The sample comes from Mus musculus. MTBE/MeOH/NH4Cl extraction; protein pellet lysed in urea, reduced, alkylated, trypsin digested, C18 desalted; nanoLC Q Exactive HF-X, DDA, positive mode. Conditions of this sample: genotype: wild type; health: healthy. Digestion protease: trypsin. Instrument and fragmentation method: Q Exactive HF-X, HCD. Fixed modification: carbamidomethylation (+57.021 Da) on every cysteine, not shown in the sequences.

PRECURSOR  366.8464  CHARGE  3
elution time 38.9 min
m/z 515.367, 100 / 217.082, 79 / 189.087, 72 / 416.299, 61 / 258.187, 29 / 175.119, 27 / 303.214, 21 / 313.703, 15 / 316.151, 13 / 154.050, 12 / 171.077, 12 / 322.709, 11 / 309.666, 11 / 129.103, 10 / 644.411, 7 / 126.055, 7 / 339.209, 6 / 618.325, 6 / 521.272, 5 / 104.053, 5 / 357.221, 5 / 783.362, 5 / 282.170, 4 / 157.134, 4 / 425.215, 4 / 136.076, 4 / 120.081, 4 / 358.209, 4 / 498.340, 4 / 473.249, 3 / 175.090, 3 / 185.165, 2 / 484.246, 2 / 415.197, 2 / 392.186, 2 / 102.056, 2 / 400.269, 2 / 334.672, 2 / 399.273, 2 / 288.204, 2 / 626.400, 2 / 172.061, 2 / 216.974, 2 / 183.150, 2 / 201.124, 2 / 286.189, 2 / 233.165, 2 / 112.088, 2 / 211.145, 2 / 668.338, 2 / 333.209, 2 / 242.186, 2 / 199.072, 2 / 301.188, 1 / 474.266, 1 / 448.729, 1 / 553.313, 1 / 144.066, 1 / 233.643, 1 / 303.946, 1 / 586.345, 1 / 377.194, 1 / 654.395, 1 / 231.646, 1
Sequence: MAIDDKYSR (confidence 90%)
Formula: C46H75N13O16S
Calculated mass: 1097.5175 Da
Share of listed intensity explained: 10%
Bond coverage: 7 of 8
From protein: U4/U6.U5 tri-snRNP-associated protein 1 (Sart1, Q9Z315)
Position in protein: 685-693
Neutral mass: 1097.517 Da
Stretches of unproven order: Y7-S8
What each peak is: 175.119 is y1, 104.053 is imm(M), 783.362 is y6, 425.215 is y3, 136.076 is imm(Y), 175.090 is a2, 484.246 is y8²⁺, 392.186 is y6²⁺, 334.672 is y5²⁺, 112.088 is imm(R-NH3), 668.338 is y5, 448.729 is y7²⁺, 553.313 is y4